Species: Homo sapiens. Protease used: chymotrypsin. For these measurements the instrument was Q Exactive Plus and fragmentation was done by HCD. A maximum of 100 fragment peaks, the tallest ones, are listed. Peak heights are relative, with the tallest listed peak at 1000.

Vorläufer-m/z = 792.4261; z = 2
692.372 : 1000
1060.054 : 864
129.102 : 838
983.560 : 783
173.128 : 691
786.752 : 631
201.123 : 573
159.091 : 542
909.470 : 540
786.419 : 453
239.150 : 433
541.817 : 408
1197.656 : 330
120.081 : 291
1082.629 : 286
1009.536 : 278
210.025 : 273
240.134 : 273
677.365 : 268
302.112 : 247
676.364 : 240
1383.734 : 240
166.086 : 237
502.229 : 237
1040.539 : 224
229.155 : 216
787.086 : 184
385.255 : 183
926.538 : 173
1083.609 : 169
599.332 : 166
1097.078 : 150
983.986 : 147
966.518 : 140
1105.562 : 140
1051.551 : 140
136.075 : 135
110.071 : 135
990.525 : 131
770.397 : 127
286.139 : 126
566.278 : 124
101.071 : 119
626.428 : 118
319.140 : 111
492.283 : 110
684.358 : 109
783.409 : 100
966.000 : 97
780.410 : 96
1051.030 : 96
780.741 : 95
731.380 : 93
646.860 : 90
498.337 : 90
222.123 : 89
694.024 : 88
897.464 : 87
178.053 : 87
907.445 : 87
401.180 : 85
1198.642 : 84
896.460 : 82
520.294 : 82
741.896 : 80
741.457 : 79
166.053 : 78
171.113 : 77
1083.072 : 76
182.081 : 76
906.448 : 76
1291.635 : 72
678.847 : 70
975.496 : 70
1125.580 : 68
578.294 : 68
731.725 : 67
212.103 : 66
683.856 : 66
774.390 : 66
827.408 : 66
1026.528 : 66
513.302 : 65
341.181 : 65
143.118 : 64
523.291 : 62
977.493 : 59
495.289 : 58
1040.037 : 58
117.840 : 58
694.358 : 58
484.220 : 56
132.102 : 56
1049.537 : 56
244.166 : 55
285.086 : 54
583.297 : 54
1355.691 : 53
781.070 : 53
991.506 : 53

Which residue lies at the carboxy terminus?
L/I (leucine or isoleucine).

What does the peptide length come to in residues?
Residues: 14.

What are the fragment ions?
y1 at 132.102, y2 at 229.155, y3 at 385.255, y4 at 498.337, y5 at 626.428, y6 at 741.457, y8 at 926.538, y9 at 983.560, y9^2 at 492.283, y10 at 1082.629, y10^2 at 541.817, y11 at 1197.656, y11^2 at 599.332, y12 at 1383.734, y12^2 at 692.372, b2 at 201.123, b4 at 502.229, b12 at 1355.691, y12-NH3^2 at 683.856, b4-H2O at 484.220, a2 at 173.128, int. VWD at 401.180, imm(Q) at 101.071, imm(W) at 159.091, y12-NH3^2 isotope at 684.358

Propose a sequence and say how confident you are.
TVWDVGGQDKIRPL 99%

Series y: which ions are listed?
y1, y2, y3, y4, y5, y6, y8, y9, y10, y11 and y12.